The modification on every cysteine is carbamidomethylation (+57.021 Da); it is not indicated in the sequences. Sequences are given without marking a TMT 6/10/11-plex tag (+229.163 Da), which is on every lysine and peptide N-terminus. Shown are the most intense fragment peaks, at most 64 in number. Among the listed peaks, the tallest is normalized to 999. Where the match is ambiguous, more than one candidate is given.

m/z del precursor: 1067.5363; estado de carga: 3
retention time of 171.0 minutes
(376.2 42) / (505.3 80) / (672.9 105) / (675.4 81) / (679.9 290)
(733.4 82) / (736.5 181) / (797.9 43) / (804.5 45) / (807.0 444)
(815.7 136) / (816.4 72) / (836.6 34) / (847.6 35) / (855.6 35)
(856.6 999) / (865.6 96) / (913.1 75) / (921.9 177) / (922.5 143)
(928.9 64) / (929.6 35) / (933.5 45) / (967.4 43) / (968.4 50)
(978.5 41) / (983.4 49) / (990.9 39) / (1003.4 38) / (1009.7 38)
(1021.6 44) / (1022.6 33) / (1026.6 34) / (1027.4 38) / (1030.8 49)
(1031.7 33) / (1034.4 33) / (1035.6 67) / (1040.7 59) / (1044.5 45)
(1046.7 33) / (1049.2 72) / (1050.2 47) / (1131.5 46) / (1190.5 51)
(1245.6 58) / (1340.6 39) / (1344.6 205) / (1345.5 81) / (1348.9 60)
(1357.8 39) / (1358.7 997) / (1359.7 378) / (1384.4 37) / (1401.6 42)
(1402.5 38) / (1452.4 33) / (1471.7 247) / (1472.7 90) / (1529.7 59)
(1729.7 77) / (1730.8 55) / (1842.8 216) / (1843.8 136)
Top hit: VAWEDGDENVGQTVIPAQEEEGIEK - confident, 99%
Modified residues: only the fixed ones
Elemental formula: C133[13C]8H220N32[15N]2O50
Mass error: -1.7 ppm
Intensity explained: 80%
Species: Mus musculus
What each peak is: 856.6 (b_14-H2O++) | 1358.7 (y_10) | 807.0 (b_13-H2O++) | 1359.7 (y_10 13C) | 679.9 (y_10++) | 1471.7 (y_11) | 1842.8 (b_15) | 1344.6 (b_10) | 736.5 (y_11++) | 921.9 (b_15++) | 1843.8 (b_15 13C) | 815.7 (b_13++) | 672.9 (b_10++) | 865.6 (b_14++) | 1472.7 (y_11 13C) | 1345.5 (b_10 13C) | 675.4 (y_4) | 505.3 (y_2) | 1729.7 (b_14) | 1035.6 (y_17++) | 928.9 (y_15++) | 1529.7 (b_12) | 1245.6 (b_9) | 1730.8 (b_14 13C) | 1131.5 (b_8) | 933.5 (y_6) | 1044.5 (y_7-H2O) | 804.5 (y_5) | 376.2 (y_1) | 1401.6 (b_11) | 978.5 (y_16++) | 1340.6 (y_10-H2O) | 1402.5 (b_11 13C) | 836.6 (y_13++) | 1026.6 (y_17-H2O++)

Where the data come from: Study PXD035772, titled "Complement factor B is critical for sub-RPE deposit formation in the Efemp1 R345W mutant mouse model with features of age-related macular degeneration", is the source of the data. The material is from Mus musculus. Digest: trypsin. Fragmentation was carried out by CID, with Orbitrap Fusion Lumos as the instrument. Fragment tolerance: 0.5 m/z.